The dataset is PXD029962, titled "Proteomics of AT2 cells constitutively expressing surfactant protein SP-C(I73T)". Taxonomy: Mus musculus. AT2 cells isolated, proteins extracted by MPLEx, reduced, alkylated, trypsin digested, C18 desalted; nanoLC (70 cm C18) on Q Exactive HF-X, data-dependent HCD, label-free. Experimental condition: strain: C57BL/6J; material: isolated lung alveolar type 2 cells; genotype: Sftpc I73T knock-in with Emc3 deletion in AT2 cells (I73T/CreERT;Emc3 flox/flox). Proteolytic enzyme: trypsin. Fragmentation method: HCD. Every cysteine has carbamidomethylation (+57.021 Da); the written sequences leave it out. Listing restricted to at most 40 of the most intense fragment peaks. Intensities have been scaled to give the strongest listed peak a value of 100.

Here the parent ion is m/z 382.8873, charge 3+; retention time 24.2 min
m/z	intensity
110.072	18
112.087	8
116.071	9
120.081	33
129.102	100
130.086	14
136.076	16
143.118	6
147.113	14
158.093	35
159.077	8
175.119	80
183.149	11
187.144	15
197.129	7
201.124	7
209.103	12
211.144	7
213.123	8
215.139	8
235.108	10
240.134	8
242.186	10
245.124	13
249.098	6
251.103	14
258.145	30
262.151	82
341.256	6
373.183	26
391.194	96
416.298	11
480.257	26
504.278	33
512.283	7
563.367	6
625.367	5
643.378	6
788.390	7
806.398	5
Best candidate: IKVSNTLESR
Est. probability: 0.98
Also possible: n/a
Modified residues: none; Calculated monoisotopic mass: 1145.6404 Da; Intensity explained: 54%; Measured neutral mass: 1145.640 Da
What each peak is: 112.09 [R-NH3 immonium]; 158.09 [y1-NH3]; 175.12 [y1]; 187.14 [int TL-CO]; 197.13 [int TL-H2O]; 215.14 [int TL]; 242.19 [b2]; 245.12 [y2-NH3]; 262.15 [y2]; 341.26 [b3]; 373.18 [y3-H2O]; 391.19 [y3]; 504.28 [y4]; 625.37 [b6-H2O]; 643.38 [b6]; 788.39 [y7-H2O]; 806.40 [y7]